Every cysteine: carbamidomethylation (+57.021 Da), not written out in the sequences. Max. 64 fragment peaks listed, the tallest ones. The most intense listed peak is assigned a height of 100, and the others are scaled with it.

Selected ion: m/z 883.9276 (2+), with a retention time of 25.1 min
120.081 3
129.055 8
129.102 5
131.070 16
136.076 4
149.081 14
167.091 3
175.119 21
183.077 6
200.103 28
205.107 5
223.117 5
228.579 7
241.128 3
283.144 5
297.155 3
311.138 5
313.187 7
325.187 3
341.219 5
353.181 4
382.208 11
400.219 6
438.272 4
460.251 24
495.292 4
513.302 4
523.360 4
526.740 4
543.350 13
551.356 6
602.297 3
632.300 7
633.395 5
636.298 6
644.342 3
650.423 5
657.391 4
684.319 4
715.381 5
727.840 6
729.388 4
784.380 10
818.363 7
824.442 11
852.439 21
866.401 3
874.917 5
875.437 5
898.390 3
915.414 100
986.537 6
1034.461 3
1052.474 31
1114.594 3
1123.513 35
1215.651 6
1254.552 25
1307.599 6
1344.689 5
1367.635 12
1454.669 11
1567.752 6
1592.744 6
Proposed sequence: AQLSLMAHPGEGDGLDR [99%]
Precursor error: -0.6 ppm
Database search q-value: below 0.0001
Organism: Homo sapiens
Ions assigned: y1 +R at 175.12, y4 +GLD at 460.25, y6 +GD at 632.30, y8 +GE at 818.36, y9 +P at 915.41, y10 +H at 1052.47, y10++ at 526.74, y11 +A at 1123.51, y12 +M at 1254.55, y13 +L at 1367.64, y13++ at 684.32, y14 +S at 1454.67, y14++ at 727.84, y15 +L at 1567.75, y15++ at 784.38, b2 +AQ at 200.10, b3 +L at 313.19, b4 +S at 400.22, b5 +L at 513.30, b6 +M at 644.34, b7 +A at 715.38, b8 +H at 852.44, b13 at 1307.60, b16 +GLD at 1592.74, y9-NH3 at 898.39, y10-H2O at 1034.46, b2-NH3 at 183.08, b4-H2O at 382.21, b5-H2O at 495.29, a8 at 824.44, prec-H2O++ at 874.92

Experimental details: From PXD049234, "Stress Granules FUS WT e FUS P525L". In terms of species, the sample is from Homo sapiens. Sample conditions: material: stress granule immunoprecipitate; genotype: FUS wild type; treatment: anti-GFP pull-down (GFP-G3BP1); stress: sodium arsenite 0.5 mM. Digestion of the proteins employed trypsin. Acquisition: HCD on Orbitrap Exploris 480.